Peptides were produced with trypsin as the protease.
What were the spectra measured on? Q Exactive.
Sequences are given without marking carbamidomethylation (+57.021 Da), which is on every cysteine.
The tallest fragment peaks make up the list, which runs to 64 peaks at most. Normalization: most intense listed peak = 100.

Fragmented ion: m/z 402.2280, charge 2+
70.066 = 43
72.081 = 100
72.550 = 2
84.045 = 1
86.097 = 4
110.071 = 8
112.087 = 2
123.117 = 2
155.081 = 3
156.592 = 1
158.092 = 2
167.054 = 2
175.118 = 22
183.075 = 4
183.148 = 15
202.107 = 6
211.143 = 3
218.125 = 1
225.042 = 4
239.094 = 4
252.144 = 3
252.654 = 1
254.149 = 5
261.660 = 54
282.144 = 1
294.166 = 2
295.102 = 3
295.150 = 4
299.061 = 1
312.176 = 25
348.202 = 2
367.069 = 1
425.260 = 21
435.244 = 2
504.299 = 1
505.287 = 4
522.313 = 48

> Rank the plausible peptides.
{"[Gln->pyro-Glu]-QAVPLHR": 0.99}

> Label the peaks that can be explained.
Imm-P (70.07), Imm-V (72.08), a1 (84.05), Imm-L/I (86.10), Imm-H (110.07), Imm-R-NH3 (112.09), a2 (155.08), y1-NH3 (158.09), y1 (175.12), b2 (183.08), int. PL-CO (183.15), int. PL (211.14), a3 (254.15), y4++ (261.66), b3 (282.14), y2-H2O (294.17), y2-NH3 (295.15), y2 (312.18), int. PLH (348.20), y3 (425.26), y4-H2O (504.30), y4-NH3 (505.29), y4 (522.31)

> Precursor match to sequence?
Expected m/z 402.2298; deviation -4.4 ppm.